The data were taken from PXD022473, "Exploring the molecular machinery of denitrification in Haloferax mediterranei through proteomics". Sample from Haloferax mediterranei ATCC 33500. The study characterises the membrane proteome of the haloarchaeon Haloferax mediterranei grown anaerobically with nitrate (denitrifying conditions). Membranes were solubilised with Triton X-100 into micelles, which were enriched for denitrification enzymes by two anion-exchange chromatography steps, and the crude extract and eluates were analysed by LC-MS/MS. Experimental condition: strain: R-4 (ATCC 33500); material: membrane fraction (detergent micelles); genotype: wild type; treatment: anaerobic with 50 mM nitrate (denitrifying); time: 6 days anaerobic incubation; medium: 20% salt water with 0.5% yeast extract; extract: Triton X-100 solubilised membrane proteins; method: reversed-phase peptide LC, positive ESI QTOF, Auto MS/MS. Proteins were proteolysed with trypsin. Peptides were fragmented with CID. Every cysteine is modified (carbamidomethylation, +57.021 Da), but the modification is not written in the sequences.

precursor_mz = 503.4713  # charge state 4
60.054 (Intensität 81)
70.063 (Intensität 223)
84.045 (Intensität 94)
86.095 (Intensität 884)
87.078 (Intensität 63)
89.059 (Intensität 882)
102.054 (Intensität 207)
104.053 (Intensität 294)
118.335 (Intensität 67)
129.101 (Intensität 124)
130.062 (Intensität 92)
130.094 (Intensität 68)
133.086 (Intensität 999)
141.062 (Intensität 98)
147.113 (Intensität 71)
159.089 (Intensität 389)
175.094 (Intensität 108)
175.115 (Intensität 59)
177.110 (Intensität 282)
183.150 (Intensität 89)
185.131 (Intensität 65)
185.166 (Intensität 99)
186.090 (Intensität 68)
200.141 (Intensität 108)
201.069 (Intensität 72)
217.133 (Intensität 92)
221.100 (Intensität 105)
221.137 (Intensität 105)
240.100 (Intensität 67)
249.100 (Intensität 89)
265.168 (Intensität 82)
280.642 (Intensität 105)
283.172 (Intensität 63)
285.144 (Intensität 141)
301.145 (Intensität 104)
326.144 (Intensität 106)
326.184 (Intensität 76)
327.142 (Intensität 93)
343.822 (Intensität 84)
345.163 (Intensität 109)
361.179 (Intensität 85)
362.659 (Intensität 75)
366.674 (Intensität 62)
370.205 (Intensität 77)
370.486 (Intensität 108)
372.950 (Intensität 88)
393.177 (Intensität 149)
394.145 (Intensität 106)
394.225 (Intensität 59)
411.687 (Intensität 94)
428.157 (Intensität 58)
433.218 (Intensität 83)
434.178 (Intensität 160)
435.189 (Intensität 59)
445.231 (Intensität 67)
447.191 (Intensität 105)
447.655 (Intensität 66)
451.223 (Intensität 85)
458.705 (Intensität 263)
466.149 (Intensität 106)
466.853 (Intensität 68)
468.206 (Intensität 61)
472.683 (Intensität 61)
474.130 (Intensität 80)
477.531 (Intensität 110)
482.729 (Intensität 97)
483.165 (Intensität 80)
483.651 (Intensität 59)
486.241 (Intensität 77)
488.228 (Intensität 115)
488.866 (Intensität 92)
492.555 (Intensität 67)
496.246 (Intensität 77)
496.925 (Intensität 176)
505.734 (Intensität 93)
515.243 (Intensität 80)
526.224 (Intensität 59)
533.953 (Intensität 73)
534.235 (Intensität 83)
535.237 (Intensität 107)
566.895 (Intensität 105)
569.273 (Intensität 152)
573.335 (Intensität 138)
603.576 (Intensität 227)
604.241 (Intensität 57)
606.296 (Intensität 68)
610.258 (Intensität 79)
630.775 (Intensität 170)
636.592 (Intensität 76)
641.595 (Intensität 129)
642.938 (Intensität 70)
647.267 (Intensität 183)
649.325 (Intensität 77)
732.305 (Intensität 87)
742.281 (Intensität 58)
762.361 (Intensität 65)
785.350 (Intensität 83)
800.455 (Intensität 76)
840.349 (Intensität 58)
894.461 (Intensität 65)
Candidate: ANQHDWDDLMSEHAGER
Certainty: highly likely
Modified residues: none
Chemical formula: C82H119N27O31S
Theoretical neutral mass: 2009.8286 Da
Mass error: +13.7 ppm
Bonds covered: 8 of 16
Protein's organism: Haloferax mediterranei
Observed mass: 2009.856 Da
What each peak is:
84.045 → imm. E-18
86.095 → imm. L/I
102.054 → imm. E
104.053 → imm. M
159.089 → imm. W
186.090 → b_2
285.144 → y_5^2
361.179 → y_3
393.177 → y_7^2
434.178 → b_7^2
447.191 → internal-DLMS
458.705 → y_8^2
483.165 → b_8-17^2
515.243 → y_9^2
569.273 → y_5
647.267 → y_16^3
785.350 → y_7
840.349 → y_14-18^2